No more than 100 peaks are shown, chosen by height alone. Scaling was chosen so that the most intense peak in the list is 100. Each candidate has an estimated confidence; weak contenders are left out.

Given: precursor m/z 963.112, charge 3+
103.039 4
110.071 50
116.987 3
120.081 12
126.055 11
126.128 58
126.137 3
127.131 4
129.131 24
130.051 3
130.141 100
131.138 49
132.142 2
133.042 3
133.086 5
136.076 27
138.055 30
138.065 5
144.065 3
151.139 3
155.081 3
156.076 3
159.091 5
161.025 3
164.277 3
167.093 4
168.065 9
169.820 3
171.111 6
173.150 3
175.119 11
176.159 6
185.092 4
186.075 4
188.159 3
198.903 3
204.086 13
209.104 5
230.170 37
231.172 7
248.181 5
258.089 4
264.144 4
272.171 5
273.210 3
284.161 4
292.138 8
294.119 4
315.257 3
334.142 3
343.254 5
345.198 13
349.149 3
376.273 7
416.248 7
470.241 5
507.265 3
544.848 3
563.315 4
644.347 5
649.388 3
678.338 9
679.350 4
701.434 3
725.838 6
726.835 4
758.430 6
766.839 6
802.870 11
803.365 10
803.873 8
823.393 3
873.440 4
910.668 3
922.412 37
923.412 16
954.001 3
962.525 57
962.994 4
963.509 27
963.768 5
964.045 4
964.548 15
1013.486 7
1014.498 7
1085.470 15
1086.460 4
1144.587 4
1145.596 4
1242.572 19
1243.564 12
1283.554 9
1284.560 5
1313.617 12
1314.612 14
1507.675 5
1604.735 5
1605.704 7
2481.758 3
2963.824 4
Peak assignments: 130.141 is reporter, 126.128 is reporter, 110.071 is imm H, 131.138 is reporter, 922.412 is b5, 230.170 is whole tag, 136.076 is imm Y, 129.131 is reporter, 1242.572 is y11, 923.412 is b5 13C, 1085.470 is b6, 1314.612 is y12 13C, 1313.617 is y12, 120.081 is imm F, 175.119 is y1, 802.870 is y15++, 803.365 is y15++ 13C, 1283.554 is b8, 678.338 is b3, 292.138 is int(PGH), 803.873 is y15++ 13C2, 1013.486 is y8, 231.172 is whole tag 13C, 416.248 is b1, 1014.498 is y8 13C, 725.838 is y13++, 1604.735 is y15, 1284.560 is b8 13C, 209.104 is int(HA), 1507.675 is y14, 159.091 is imm W, 127.131 is reporter, 563.315 is b2, 155.081 is int(PG), 507.265 is y8++, 126.137 is reporter, 349.149 is int(YAN), 132.142 is reporter 13C
Top hit: [TMT6plex]-WFDEDYPTPGHAGGDFETYANIR (prob. 99%)
Mods: a TMT 6/10/11-plex tag on the N-terminus | Formula: C129[13C]4H180N31[15N]O41 | Share of listed intensity explained: 61% | Cleavages seen: 12 of 22 | Protein: Mucin 5AC, oligomeric mucus/gel-forming (A0A9L0SP35) | Protein positions: 303-325 | Taxon: Equus caballus | Order not shown by the fragments: E4-D5, P7-T8, G13-D15, F16-I22

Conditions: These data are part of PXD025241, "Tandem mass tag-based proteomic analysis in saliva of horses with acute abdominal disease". The sample was prepared from Equus caballus. The study asks how the salivary proteome of horses changes with acute abdominal disease, to find possible biomarkers. Saliva from diseased horses and healthy horses was labelled with TMT 6-plex and run in multiplexed sets, each containing a pooled internal standard. The sample: material: saliva; mixed conditions: acute abdominal disease and healthy horses with pooled internal standard. The proteins had been digested by trypsin. Acquired on Q Exactive Plus.